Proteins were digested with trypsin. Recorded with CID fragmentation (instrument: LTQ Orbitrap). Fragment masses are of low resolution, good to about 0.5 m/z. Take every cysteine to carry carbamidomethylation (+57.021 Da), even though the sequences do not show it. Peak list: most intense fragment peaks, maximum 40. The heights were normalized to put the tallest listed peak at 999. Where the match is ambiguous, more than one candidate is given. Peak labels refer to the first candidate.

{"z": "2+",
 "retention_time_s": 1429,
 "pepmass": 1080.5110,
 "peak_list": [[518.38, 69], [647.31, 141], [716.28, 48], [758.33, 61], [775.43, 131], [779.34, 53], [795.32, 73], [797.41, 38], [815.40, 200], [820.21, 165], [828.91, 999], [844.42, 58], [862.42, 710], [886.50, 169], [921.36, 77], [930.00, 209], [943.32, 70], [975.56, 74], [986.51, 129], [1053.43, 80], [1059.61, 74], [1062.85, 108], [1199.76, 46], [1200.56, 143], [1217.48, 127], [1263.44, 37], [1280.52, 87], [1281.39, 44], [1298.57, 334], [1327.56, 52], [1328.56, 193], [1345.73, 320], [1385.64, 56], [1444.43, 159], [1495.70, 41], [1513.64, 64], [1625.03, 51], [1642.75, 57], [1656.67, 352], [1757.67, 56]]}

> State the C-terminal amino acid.
That is lysine (K).

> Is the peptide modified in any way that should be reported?
Nope.

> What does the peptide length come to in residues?
19 residues long.

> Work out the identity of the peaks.
518.38 -> y4, 647.31 -> y5 +E, 775.43 -> y6 +Q, 862.42 -> y7 +S, 975.56 -> y8 +I, 1217.48 -> y10 +QN, 1345.73 -> y11 +Q, 1444.43 -> y12 +V, 1656.67 -> y14 +PD, 828.91 -> y14^2, 886.50 -> y15^2 +D, 930.00 -> y16^2 +S, 986.51 -> y17^2 +L, 716.28 -> b7, 815.40 -> b8 +V, 943.32 -> b9 +Q, 1298.57 -> b12 +QNI, 1385.64 -> b13 +S, 1513.64 -> b14 +Q, 1642.75 -> b15 +E, 1757.67 -> b16 +D, 758.33 -> y6-NH3, 844.42 -> y7-H2O, 1199.76 -> y10-H2O, 1200.56 -> y10-NH3, 1327.56 -> y11-H2O, 1328.56 -> y11-NH3, 820.21 -> y14-H2O^2, 797.41 -> b8-H2O, 1053.43 -> b10-H2O, 1280.52 -> b12-H2O, 1495.70 -> b14-H2O, 1281.39 -> b12-H2O 13C

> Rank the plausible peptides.
STLSDPDVQQNISQEDQQK
Assignment confidence: 99%

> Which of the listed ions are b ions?
b7, b8, b9, b12, b13, b14, b15 and b16.

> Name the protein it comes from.
Heat shock 70 kDa protein, putative (Tb07.29K4.620, Q57VR7), residues 551 to 569.

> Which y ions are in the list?
y4, y5, y6, y7, y8, y10, y11, y12, y14, y15, y16 and y17.